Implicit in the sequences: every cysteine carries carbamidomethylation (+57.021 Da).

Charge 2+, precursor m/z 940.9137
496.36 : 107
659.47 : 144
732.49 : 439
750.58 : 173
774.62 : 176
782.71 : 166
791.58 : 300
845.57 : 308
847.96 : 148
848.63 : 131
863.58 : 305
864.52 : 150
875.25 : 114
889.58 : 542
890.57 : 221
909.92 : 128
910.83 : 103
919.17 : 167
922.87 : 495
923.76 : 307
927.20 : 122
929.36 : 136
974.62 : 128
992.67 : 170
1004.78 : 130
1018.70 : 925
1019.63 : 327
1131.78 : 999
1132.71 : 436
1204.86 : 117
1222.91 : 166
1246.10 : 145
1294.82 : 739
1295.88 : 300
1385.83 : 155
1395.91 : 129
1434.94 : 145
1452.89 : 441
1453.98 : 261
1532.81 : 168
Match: DALEGTYLEDDYFSSR (0.99)
Chemical formula: C82H117N19O32
Calculated mass: 1879.8112 Da
Precursor mass error: +0.9 ppm
Matched intensity: 78%
Source protein: Aspergillus nuclease S1 (SELMODRAFT_84536, D8R4E4)
Neutral mass: 1879.813 Da
Stretches of unproven order: D1-L3, S14-R16
Peak labels: y4 496.36 | y5 659.47 | b7-H2O 732.49 | b7 750.58 | y6 774.62 | y13-H2O(2+) 782.71 | y13(2+) 791.58 | b8-H2O 845.57 | b8 863.58 | b8 iso1 864.52 | y7 889.58 | y7 iso1 890.57 | b9-H2O 974.62 | b9 992.67 | y8 1018.70 | y8 iso1 1019.63 | y9 1131.78 | y9 iso1 1132.71 | y10 1294.82 | y10 iso1 1295.88 | b12 1385.83 | y11 1395.91 | y12-H2O 1434.94 | y12 1452.89 | y12 iso1 1453.98 | b13 1532.81

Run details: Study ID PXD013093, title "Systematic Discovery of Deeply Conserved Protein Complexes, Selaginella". Species: Selaginella moellendorffii. Sample details: run type: fraction series; material: green tissue; extract: native protein extract, size exclusion chromatography; fraction: SEC fraction 30. Peptides were generated by digestion with trypsin. Acquisition was done on Orbitrap Fusion Lumos. Expect fragment mass errors of up to 0.5 m/z.